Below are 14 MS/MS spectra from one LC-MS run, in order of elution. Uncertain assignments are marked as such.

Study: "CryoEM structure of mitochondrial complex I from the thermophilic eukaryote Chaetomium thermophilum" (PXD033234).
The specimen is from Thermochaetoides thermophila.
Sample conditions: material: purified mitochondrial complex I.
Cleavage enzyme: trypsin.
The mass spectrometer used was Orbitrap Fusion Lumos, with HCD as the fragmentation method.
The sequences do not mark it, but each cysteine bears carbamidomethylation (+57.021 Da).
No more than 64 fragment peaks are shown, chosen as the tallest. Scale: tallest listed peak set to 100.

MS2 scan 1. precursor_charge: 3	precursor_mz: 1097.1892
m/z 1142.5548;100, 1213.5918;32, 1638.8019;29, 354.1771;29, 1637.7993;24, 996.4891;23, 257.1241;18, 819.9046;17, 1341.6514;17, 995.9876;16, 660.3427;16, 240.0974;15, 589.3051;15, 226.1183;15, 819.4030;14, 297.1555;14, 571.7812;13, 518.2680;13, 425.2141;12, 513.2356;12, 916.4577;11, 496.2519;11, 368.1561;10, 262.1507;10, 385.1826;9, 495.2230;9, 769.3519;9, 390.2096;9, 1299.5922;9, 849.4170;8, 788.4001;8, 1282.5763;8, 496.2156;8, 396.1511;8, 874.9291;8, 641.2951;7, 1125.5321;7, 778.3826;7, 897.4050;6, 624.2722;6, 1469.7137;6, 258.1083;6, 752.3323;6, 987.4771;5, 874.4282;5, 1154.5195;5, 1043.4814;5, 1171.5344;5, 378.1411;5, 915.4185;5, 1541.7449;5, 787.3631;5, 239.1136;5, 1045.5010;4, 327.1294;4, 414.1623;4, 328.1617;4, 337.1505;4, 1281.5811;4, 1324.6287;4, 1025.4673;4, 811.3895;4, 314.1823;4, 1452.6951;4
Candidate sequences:
1. EQSSVQQQQQQPQQPAQQAPEQQAAQQSR | 0.99
Calculated monoisotopic mass: 3288.5468 Da; Precursor error: -0.3 ppm; Intensity explained: 87%; Protein: Mitochondrial respiratory chain complexes assembly protein rca1-like protein (CTHT_0029080, G0S820); Precursor neutral mass: 3288.546 Da; Stretches of unproven order: E1-Q2, S3-Q7, P12-Q14, P15-A16, S28-R29
Assigned peaks:
y10+ 1142.5548
y11+ 1213.5918
y15+ isotope 1638.8019
internal QQP 354.1771
y15+ 1637.7993
y18++ isotope 996.4891
internal QQ 257.1241
y15++ isotope 819.9046
y12+ 1341.6514
y18++ 995.9876
y6+ 660.3427
b2-H2O+ 240.0974
y5+ 589.3051
internal QP 226.1183
y15++ 819.4030
internal QPA 297.1555
y10++ 571.7812
y4+ 518.2680
internal QQPA 425.2141
b5-H2O+ 513.2356
y8+ 916.4577
internal PAQQA 496.2519
y2+ 262.1507
internal QQQ 385.1826
b7-H2O+ 769.3519
y3+ 390.2096
b11+ 1299.5922
y7+ 788.4001
b11-NH3+ 1282.5763
y16-H2O++ isotope 874.9291
b6-H2O+ 641.2951
y10-NH3+ 1125.5321
b8-H2O+ 897.4050
y13+ 1469.7137
b2+ 258.1083
y18-NH3++ 987.4771
y16-H2O++ 874.4282
b9+ 1043.4814
b10+ 1171.5344
b8+ 915.4185
b7+ 787.3631
y9+ 1045.5010
b3-H2O+ 327.1294
b4-H2O+ 414.1623
internal AQQ 328.1617
b11-H2O+ 1281.5811
y12-NH3+ 1324.6287
b9-H2O+ 1025.4673
y13-NH3+ 1452.6951

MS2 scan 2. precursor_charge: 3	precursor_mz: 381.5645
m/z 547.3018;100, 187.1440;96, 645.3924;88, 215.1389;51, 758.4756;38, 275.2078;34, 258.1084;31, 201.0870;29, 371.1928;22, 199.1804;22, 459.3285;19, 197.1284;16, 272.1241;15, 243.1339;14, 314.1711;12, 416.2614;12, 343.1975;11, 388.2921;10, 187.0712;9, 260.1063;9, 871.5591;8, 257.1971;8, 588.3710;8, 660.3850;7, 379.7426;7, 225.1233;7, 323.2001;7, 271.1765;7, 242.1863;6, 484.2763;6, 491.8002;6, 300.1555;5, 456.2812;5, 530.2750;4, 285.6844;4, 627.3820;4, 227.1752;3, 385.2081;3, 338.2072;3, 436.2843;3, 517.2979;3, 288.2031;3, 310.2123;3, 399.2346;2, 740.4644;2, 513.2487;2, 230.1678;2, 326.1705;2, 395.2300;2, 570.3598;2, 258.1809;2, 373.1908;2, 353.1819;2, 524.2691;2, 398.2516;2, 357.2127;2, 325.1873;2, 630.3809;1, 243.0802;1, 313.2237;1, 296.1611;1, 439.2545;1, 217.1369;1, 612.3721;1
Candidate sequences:
1. AAELIGEAIKK | 0.98
Calculated monoisotopic mass: 1141.6707 Da; Precursor error: +0.9 ppm; Intensity explained: 43%; Protein: Prohibitin (CTHT_0057460, G0SCJ5); Precursor neutral mass: 1141.672 Da; Stretches of unproven order: A1-E3
Assigned peaks:
y6+ 645.3924
y7+ 758.4756
y2+ 275.2078
internal GEA 258.1084
internal IGEA 371.1928
y4+ 459.3285
b3+ 272.1241
internal AEL 314.1711
y3+ 388.2921
y8+ 871.5591
y2-H2O+ 257.1971
y5+ 588.3710
y7++ 379.7426
y6++ 323.2001
y9-H2O++ 491.8002
internal IGE 300.1555
y5-H2O++ 285.6844
y6-H2O+ 627.3820
b4+ 385.2081
y8++ 436.2843
y7-H2O+ 740.4644
y4++ 230.1678
y5-H2O+ 570.3598
y2-NH3+ 258.1809
a4+ 357.2127
internal AIK 313.2237
internal AEL-H2O 296.1611

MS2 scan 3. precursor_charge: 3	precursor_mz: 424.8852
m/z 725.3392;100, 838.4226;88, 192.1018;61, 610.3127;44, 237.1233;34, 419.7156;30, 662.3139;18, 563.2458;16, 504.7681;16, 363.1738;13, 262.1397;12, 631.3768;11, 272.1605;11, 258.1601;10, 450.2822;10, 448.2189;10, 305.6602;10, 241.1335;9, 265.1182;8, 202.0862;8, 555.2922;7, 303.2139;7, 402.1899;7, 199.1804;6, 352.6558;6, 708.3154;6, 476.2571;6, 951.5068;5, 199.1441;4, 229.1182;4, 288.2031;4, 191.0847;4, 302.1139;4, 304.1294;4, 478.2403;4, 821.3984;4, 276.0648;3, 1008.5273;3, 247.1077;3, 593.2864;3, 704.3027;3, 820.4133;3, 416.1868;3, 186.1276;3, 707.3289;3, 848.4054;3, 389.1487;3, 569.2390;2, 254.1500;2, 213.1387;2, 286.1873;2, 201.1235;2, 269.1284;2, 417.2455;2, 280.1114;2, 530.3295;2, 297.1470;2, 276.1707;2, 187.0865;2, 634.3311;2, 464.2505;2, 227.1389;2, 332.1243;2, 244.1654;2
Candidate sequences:
1. YTGIIDCFKR | 0.99
Calculated monoisotopic mass: 1271.6332 Da; Precursor error: +0.4 ppm; Intensity explained: 66%; Protein: ADP/ATP translocase (CTHT_0015330, G0S1Y8); Precursor neutral mass: 1271.634 Da; Stretches of unproven order: K9-R10
Assigned peaks:
y5+ 725.3392
y6+ 838.4226
y4+ 610.3127
a2+ 237.1233
y6++ 419.7156
y8++ 504.7681
y5++ 363.1738
internal TGI 272.1605
y3+ 450.2822
y4++ 305.6602
b2+ 265.1182
y9++ 555.2922
y2+ 303.2139
y5-NH3+ 708.3154
y7++ 476.2571
y7+ 951.5068
internal ID 229.1182
b3-H2O+ 304.1294
y6-NH3+ 821.3984
internal DC 276.0648
y8+ 1008.5273
b2-H2O+ 247.1077
y4-NH3+ 593.2864
y6-H2O+ 820.4133
y5-H2O+ 707.3289
internal IDC 389.1487
internal TGI-H2O 254.1500
y2-NH3+ 286.1873
internal ID-CO 201.1235
y4-NH3++ 297.1470
internal FK 276.1707

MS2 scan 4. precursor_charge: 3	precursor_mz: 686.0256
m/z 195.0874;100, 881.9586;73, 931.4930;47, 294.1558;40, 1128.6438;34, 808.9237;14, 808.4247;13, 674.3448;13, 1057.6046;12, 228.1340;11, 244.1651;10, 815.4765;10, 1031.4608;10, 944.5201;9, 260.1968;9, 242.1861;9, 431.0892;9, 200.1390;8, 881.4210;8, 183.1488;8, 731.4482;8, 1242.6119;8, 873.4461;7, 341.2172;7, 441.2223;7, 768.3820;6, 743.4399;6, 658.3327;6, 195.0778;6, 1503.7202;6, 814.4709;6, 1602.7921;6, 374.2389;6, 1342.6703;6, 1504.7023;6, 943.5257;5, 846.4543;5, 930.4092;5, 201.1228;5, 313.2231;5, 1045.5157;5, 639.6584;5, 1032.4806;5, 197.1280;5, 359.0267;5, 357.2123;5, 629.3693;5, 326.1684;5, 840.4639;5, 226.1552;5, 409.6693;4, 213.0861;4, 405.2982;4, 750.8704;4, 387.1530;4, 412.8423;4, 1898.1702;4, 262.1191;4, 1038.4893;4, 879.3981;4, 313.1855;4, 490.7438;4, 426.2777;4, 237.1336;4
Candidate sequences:
1. GHVFSEEQRPGTPLFNIK | 0.90
Calculated monoisotopic mass: 2055.0538 Da; Precursor error: +0.6 ppm; Intensity explained: 56%; Protein: Elongation factor 2 (CTHT_0033570, G0S5T7); Precursor neutral mass: 2055.055 Da; Stretches of unproven order: G1-H2, S5-T12, P13-L14, I17-K18
Assigned peaks:
b2+ 195.0874
y15++ 881.9586
y16++ 931.4930
b3+ 294.1558
y14++ isotope 808.9237
y14++ 808.4247
internal NI 228.1340
y2+ 260.1968
y2-H2O+ 242.1861
internal NI-CO 200.1390
y6+ 731.4482
y15-NH3++ 873.4461
b4+ 441.2223
b14++ 768.3820
y3+ 374.2389
y3-NH3+ 357.2123
internal EEQ 387.1530
internal FN 262.1191
internal HV 237.1336

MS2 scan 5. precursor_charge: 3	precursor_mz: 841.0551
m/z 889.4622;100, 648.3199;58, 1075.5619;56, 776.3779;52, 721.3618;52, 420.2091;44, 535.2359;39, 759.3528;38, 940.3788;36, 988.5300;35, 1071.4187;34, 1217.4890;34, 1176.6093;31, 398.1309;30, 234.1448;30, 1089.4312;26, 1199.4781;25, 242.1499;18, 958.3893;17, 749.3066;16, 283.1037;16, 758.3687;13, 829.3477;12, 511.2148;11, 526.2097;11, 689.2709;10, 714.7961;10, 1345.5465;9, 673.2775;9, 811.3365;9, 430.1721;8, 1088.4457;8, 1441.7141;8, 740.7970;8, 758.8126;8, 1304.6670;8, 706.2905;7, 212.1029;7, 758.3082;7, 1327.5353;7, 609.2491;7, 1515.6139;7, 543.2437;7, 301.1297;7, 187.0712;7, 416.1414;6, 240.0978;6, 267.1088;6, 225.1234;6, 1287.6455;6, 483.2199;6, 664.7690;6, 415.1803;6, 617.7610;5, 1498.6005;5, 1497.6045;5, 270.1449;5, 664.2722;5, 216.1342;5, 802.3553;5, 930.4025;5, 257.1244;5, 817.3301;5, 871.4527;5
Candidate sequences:
1. EGNDLYHEMQQTSVIQLDGESK | 0.99
Calculated monoisotopic mass: 2520.1438 Da; Precursor error: -0.1 ppm; Intensity explained: 84%; Protein: ATP synthase subunit beta (CTHT_0006240, G0RYC9); Precursor neutral mass: 2520.143 Da; Stretches of unproven order: E1-G2, N3-D4, L5-H7, G19-E20, S21-K22
Assigned peaks:
y8+ 889.4622
y6+ 648.3199
y10+ 1075.5619
y7+ 776.3779
y4+ 420.2091
y5+ 535.2359
y7-NH3+ 759.3528
b8-H2O+ 940.3788
y9+ 988.5300
b9-H2O+ 1071.4187
b10+ 1217.4890
y11+ 1176.6093
b4-H2O+ 398.1309
y2+ 234.1448
b9+ 1089.4312
b10-H2O+ 1199.4781
internal IQ 242.1499
b8+ 958.3893
b3-H2O+ 283.1037
y7-H2O+ 758.3687
b7+ 829.3477
b5-H2O+ 511.2148
internal HEMQ 526.2097
b12-H2O++ 714.7961
b11+ 1345.5465
b11++ 673.2775
b7-H2O+ 811.3365
internal YHE 430.1721
b13-H2O++ isotope 758.8126
y12+ 1304.6670
b13-H2O++ 758.3082
b11-H2O+ 1327.5353
b10++ 609.2491
b13-H2O+ 1515.6139
internal YH 301.1297
b2+ 187.0712
b4+ 416.1414
internal HE 267.1088
y12-NH3+ 1287.6455
b11-NH3++ 664.7690
b7++ 415.1803
b11-H2O++ 664.2722
y2-H2O+ 216.1342
internal QQ 257.1244
y8-H2O+ 871.4527

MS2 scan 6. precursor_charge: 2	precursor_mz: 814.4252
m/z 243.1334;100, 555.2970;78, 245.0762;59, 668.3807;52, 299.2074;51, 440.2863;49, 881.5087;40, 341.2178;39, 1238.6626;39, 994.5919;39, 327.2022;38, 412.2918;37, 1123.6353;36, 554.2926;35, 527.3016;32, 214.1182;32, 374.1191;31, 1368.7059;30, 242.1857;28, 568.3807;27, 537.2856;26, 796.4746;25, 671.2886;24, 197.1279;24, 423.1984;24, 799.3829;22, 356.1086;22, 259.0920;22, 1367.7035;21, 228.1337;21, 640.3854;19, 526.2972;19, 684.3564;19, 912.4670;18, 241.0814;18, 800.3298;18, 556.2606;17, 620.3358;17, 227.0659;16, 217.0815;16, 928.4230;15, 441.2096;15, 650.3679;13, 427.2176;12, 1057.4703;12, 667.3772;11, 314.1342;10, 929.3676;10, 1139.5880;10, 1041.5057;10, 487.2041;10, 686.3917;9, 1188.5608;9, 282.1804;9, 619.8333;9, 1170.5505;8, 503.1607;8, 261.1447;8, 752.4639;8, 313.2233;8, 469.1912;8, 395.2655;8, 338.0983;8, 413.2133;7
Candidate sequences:
1. VGGLLKPSELEDEEL | 0.99
Calculated monoisotopic mass: 1626.8352 Da; Precursor error: +0.4 ppm; Intensity explained: 53%; Protein: Exportin-1 C-terminal domain-containing protein (CTHT_0002400, G0RZB7); Precursor neutral mass: 1626.836 Da; Stretches of unproven order: V1-G3, P7-S8, E14-L15
Assigned peaks:
y2-H2O+ 243.1334
a4+ 299.2074
b5+ 440.2863
b9+ 881.5087
internal GGLL 341.2178
b12+ 1238.6626
b10+ 994.5919
b4+ 327.2022
a5+ 412.2918
b11+ 1123.6353
b3+ 214.1182
internal EDE 374.1191
b13+ isotope 1368.7059
b6+ 568.3807
internal PSELED 671.2886
internal EDE-H2O 356.1086
b13+ 1367.7035
internal GGL 228.1337
b13++ 684.3564
internal PSELE 556.2606
internal PSEL 427.2176
internal PSE 314.1342
y4-H2O+ 487.2041
y10+ 1188.5608
b12++ 619.8333
y10-H2O+ 1170.5505
internal EDEE 503.1607
y2+ 261.1447
b8+ 752.4639

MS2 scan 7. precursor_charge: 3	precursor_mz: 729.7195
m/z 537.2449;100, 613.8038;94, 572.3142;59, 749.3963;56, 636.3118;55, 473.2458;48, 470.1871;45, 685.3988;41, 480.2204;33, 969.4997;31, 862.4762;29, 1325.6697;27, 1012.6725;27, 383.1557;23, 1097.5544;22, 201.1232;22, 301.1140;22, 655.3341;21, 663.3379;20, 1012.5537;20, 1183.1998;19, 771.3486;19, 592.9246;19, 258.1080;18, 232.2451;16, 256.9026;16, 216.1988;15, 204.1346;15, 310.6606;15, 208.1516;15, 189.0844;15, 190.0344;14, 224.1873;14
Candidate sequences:
1. DANLQAKDIQEVILVGGM(+15.99)TR | 0.90
Calculated monoisotopic mass: 2186.1365 Da; Precursor error: +0.1 ppm; Intensity explained: 65%; Protein: Iron-sulfur cluster biogenesis chaperone, mitochondrial (CTHT_0033740, G0S5V3); Precursor neutral mass: 2186.137 Da; Stretches of unproven order: D1-N3, L4-I9, G17-R20
Assigned peaks:
y5+ 537.2449
b11++ 613.8038
y6-CH4SO+ 572.3142
y7+ 749.3963
y6+ 636.3118
y5-CH4SO+ 473.2458
y7-CH4SO+ 685.3988
y4+ 480.2204
b9+ 969.4997
y8+ 862.4762
b12+ 1325.6697
b10+ 1097.5544
b3+ 301.1140
b12++ 663.3379
internal QE 258.1080

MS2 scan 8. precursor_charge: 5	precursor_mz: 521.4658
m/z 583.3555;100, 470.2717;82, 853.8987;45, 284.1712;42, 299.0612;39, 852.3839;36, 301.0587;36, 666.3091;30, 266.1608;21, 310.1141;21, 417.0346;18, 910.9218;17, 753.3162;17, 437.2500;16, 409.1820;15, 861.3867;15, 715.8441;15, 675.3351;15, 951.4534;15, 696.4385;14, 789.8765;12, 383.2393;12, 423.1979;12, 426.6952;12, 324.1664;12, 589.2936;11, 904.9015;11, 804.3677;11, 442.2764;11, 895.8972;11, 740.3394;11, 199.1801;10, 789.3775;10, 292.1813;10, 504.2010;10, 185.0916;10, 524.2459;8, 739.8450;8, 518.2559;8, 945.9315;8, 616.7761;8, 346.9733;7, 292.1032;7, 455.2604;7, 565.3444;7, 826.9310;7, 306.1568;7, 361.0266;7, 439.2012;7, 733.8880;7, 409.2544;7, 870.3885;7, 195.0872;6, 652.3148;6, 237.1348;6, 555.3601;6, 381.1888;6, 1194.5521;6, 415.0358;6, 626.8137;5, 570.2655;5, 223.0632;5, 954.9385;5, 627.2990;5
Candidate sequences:
1. VGDHITGGDVWGHVFENSLISVHK | 0.99
Calculated monoisotopic mass: 2602.2928 Da; Precursor error: -0.1 ppm; Intensity explained: 63%; Protein: V-type proton ATPase catalytic subunit A (CTHT_0027860, G0S792); Precursor neutral mass: 2602.293 Da; Stretches of unproven order: V1-H4, I5-D9, H23-K24
Assigned peaks:
y5+ 583.3555
y4+ 470.2717
b16++ 853.8987
y2+ 284.1712
b9+ 852.3839
b13++ 666.3091
y2-H2O+ 266.1608
internal GDH 310.1141
b17++ 910.9218
internal ISVH 437.2500
b4+ 409.1820
b14++ 715.8441
b10+ 951.4534
y6+ 696.4385
b15++ isotope 789.8765
y3+ 383.2393
internal GDHI 423.1979
b9++ 426.6952
internal SVH 324.1664
b15++ 789.3775
y5++ 292.1813
b18-NH3++ 945.9315
y5-H2O+ 565.3444
y14++ 826.9310
internal SVH-H2O 306.1568
y13++ 733.8880
internal GH 195.0872
internal HV 237.1348
a4+ 381.1888
b12+ 1194.5521

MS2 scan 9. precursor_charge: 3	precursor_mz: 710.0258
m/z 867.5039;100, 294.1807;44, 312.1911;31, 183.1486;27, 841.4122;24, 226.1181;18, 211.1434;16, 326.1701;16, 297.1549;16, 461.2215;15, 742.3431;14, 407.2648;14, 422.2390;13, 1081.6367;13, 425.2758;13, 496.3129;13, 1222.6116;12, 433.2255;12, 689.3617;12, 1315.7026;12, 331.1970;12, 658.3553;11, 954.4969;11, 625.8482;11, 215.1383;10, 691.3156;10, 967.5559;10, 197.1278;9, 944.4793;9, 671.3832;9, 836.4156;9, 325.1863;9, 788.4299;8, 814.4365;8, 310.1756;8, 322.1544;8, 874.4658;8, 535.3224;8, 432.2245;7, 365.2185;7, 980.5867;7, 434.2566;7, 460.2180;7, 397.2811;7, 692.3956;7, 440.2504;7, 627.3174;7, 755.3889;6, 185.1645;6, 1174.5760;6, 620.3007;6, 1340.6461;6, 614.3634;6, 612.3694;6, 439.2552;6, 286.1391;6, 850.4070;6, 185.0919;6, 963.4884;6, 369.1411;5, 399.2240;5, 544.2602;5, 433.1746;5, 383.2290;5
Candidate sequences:
1. FKDAGVAVEEQIVDSMVYK | 0.90
Calculated monoisotopic mass: 2127.0558 Da; Precursor error: -0.1 ppm; Intensity explained: 13%; Protein: homoisocitrate dehydrogenase (CTHT_0055150, G0SBX6); Precursor neutral mass: 2127.056 Da; Stretches of unproven order: F1-A7, E9-Q11, S15-V17, Y18-K19
Assigned peaks:
y7+ 841.4122
y6+ 742.3431
b7+ 689.3617
y8+ 954.4969
b8+ 788.4299
y2+ 310.1756
y5+ 627.3174
b11+ 1174.5760
y11+ 1340.6461

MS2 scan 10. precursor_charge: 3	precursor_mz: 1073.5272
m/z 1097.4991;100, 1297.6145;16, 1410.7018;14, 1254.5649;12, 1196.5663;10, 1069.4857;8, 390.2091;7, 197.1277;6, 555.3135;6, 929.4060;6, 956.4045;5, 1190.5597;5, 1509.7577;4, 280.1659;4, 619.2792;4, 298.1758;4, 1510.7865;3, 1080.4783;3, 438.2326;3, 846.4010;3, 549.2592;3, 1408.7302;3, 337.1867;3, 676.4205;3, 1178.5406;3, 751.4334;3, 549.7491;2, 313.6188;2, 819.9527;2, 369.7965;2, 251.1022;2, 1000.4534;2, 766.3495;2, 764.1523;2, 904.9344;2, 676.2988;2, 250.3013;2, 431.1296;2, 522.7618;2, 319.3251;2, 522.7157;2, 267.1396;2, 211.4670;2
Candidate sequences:
1. M(+15.99)KETAESYLGQPVTSAVITVPAYFNDSQR | 0.90
Calculated monoisotopic mass: 3217.5601 Da; Precursor error: -0.1 ppm; Intensity explained: 83%; Protein: Heat shock protein 70-like protein (CTHT_0007430, G0RYP6); Precursor neutral mass: 3217.560 Da; Stretches of unproven order: M1-Y8, G10-Q11, P12-A16, N25-D26, S27-R29
Assigned peaks:
y9+ 1097.4991
y11+ 1297.6145
y12+ 1410.7018
b11+ 1254.5649
y10+ 1196.5663
b9+ 1069.4857
y3+ 390.2091
internal PV 197.1277
internal PVTSAV 555.3135
y7+ 929.4060
b8+ 956.4045
b11-CH4SO+ 1190.5597
y13+ 1509.7577
internal PVT-H2O 280.1659
y5+ 619.2792
internal PVT 298.1758
y9-NH3+ 1080.4783
b16-H2O++ 846.4010
y9++ 549.2592
internal SY 251.1022
y8+ 1000.4534
y6+ 766.3495
b17++ 904.9344

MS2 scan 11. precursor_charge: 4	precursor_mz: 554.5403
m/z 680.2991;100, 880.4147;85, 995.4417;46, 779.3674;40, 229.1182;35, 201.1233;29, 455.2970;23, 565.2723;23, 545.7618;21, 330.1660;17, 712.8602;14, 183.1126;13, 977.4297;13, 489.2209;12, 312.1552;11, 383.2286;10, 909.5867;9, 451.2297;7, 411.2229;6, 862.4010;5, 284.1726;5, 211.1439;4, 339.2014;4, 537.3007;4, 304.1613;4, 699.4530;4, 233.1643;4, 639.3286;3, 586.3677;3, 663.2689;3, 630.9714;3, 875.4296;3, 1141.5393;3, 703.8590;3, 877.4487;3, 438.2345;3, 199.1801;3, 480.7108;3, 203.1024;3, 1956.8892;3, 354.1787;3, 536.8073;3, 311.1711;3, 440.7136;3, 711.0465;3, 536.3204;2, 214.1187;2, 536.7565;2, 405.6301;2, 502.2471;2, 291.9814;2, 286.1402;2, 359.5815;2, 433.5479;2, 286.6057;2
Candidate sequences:
1. TTFINTLFSTTIKNYADHK | 0.90
Calculated monoisotopic mass: 2214.1321 Da; Precursor error: +0.0 ppm; Intensity explained: 5%; Protein: Putative GTP binding protein (CTHT_0061230, G0SF92); Precursor neutral mass: 2214.132 Da; Stretches of unproven order: F3-L7, S9-I12, K13-D17, H18-K19
Assigned peaks:
y12++ 712.8602
y2+ 284.1726
y11++ 639.3286
y7+ 875.4296
y12-H2O++ 703.8590
b2+ 203.1024

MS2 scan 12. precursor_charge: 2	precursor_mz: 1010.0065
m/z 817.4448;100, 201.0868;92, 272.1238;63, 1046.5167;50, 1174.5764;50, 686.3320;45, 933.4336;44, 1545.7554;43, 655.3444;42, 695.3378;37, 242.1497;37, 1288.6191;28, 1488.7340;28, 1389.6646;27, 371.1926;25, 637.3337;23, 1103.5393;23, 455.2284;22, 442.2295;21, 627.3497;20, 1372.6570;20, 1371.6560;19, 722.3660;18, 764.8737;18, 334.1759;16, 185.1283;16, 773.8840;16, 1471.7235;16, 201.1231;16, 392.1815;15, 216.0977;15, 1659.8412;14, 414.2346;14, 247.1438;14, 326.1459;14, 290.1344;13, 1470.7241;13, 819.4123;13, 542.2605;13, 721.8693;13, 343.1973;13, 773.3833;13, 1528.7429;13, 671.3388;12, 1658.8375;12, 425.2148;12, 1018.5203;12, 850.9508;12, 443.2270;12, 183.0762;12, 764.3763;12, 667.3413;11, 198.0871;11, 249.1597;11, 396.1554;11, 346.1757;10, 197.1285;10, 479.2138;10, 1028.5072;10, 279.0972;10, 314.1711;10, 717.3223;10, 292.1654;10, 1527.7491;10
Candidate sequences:
1. KYYSIYDLGANTVGLAEAA | 0.99
Calculated monoisotopic mass: 2017.9997 Da; Precursor error: -0.6 ppm; Intensity explained: 75%; Protein: Aspartic-type endopeptidase-like protein (CTHT_0016370, G0S288); Precursor neutral mass: 2017.998 Da; Stretches of unproven order: K1-Y2, Y6-D7, E17-A19
Assigned peaks:
internal AE 201.0868
y3-H2O+ 272.1238
b8+ 1046.5167
b10+ 1174.5764
b12-H2O++ 686.3320
b7+ 933.4336
b14+ 1545.7554
b5+ 655.3444
b12++ 695.3378
internal LGA 242.1497
b11+ 1288.6191
b13+ 1488.7340
b12+ 1389.6646
internal GLAE 371.1926
b5-H2O+ 637.3337
b9+ 1103.5393
b3+ 455.2284
a5+ 627.3497
b12-H2O+ isotope 1372.6570
b12-H2O+ 1371.6560
b14-NH3++ 764.8737
internal LA 185.1283
b14++ isotope 773.8840
b13-H2O+ isotope 1471.7235
internal SI 201.1231
internal IYD 392.1815
internal NT 216.0977
b15+ isotope 1659.8412
y3+ 290.1344
b13-H2O+ 1470.7241
b4+ 542.2605
b14++ 773.3833
b14-NH3+ 1528.7429
b15+ 1658.8375
a8+ 1018.5203
internal AE-H2O 183.0762
b14-H2O++ 764.3763
internal NT-H2O 198.0871
internal SIYD 479.2138
b8-H2O+ 1028.5072
internal YD 279.0972
internal LAE 314.1711
b2+ 292.1654
b14-H2O+ 1527.7491

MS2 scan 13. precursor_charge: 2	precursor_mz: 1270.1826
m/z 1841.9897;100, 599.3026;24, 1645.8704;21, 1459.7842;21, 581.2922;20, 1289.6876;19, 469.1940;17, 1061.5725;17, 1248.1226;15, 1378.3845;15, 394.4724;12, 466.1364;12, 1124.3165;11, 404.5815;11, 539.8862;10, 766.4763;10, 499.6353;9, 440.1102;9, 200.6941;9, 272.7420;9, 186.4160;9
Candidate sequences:
1. QLEDLVPVWAVLDYTNAPLVQR | 0.90
Calculated monoisotopic mass: 2538.3482 Da; Precursor error: +1.0 ppm; Intensity explained: 63%; Protein: Acetolactate synthase small subunit-like protein (CTHT_0008710, G0S046); Precursor neutral mass: 2538.351 Da; Stretches of unproven order: Q1-L5, P7-V8, A10-V11, L12-D13, Y14-R22
Assigned peaks:
y16+ 1841.9897
b5+ 599.3026
y14+ 1645.8704
y13+ 1459.7842
b5-H2O+ 581.2922
y11+ 1289.6876
b4-NH3+ 469.1940
y9+ 1061.5725

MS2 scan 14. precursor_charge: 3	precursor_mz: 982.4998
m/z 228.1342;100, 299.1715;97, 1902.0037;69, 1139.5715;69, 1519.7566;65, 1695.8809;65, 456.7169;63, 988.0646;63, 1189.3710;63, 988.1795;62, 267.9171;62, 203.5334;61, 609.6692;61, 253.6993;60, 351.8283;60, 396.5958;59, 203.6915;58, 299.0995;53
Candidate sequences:
1. INAINAATEAACLILSVDETIRNEESK | 0.60
2. none of these | 0.40
Precursor neutral mass: 2944.478 Da
Assigned peaks:
b2+ 228.1342
b3+ 299.1715
y20++ 1139.5715
y13+ 1519.7566